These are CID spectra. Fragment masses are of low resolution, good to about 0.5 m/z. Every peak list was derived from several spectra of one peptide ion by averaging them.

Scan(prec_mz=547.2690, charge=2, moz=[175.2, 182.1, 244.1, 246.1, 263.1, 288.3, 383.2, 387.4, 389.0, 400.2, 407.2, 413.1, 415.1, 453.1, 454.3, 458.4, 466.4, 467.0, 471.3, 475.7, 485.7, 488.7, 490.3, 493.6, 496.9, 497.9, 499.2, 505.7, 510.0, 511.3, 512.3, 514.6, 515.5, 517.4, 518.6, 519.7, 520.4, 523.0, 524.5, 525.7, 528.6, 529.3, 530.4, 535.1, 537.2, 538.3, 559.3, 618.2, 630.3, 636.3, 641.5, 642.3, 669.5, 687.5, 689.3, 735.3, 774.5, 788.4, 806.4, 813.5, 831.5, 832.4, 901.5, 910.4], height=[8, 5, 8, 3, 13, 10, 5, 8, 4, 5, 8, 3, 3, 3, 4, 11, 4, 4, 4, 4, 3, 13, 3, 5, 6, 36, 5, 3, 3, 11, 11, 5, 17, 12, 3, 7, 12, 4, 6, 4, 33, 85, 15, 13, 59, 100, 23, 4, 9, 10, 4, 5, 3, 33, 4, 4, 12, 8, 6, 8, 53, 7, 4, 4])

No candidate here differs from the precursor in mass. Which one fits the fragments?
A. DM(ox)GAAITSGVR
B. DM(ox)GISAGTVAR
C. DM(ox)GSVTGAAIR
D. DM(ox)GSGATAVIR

(D)
Compare the matched b and y ions: 6 for A, 7 for B, 12 for C and 14 for D.

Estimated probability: 0.99
Peak identities: 175.2: y(1), 263.1: b(2), 288.3: y(2), 387.4: y(3), 407.2: b(4), 458.4: y(4), 535.1: b(6), 538.3: prec-H2O++, 559.3: y(5), 618.2: b(7)-H2O, 636.3: b(7), 669.5: y(7)-H2O, 687.5: y(7), 689.3: b(8)-H2O, 774.5: y(8), 788.4: b(9)-H2O, 806.4: b(9), 813.5: y(9)-H2O, 831.5: y(9), 832.4: y(9) isotope, 901.5: b(10)-H2O